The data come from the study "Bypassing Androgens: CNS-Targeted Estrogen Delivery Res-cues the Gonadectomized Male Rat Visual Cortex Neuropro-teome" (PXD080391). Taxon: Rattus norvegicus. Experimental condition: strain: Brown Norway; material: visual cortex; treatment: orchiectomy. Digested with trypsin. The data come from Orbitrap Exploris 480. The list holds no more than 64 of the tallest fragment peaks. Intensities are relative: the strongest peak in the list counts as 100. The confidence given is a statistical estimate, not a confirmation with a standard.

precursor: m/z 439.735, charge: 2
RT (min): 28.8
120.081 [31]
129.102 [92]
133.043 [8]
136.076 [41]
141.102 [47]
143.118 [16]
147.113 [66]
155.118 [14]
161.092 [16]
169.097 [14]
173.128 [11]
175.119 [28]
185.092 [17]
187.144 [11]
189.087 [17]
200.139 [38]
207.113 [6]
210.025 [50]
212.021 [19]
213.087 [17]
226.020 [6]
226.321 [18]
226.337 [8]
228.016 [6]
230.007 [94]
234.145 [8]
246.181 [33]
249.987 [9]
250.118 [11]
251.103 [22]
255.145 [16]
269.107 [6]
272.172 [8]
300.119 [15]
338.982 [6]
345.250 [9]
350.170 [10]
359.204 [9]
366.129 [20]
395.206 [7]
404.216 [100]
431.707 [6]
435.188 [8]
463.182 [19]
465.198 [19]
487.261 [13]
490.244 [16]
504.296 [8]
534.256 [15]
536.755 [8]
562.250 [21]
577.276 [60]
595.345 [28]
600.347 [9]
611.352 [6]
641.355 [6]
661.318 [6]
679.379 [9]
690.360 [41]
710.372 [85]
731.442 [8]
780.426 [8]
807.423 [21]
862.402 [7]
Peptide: APDSYVVK (0.99)
Modified residues: none | Molecular formula: C40H63N9O13 | Bonds covered: 6 of 7 | Protein: ATP-dependent RNA helicase DDX1 (Ddx1, Q641Y8) | Organism: Rattus norvegicus | Order not fixed by the main ion series: S4-Y5
Assignments: y1-18 at 129.102, imm(Y) at 136.076, a2 at 141.102, y1 at 147.113, b2 at 169.097, y2 at 246.181, int. PDS at 300.119, y3 at 345.250, int. SYV at 350.170, int. DSY at 366.129, y7^2 at 404.216, int. PDSY at 463.182, int. DSYV at 465.198, int. PDSYV at 562.250, y5 at 595.345, int. PDSYVV at 661.318, y6 at 710.372, y7 at 807.423
Apparently also in the isolation window: STLSMSPR [z=2] - y1 at 175.119, b2 at 189.087, y2 at 272.172, y3 at 359.204, y4 at 490.244, y5 at 577.276, y6 at 690.360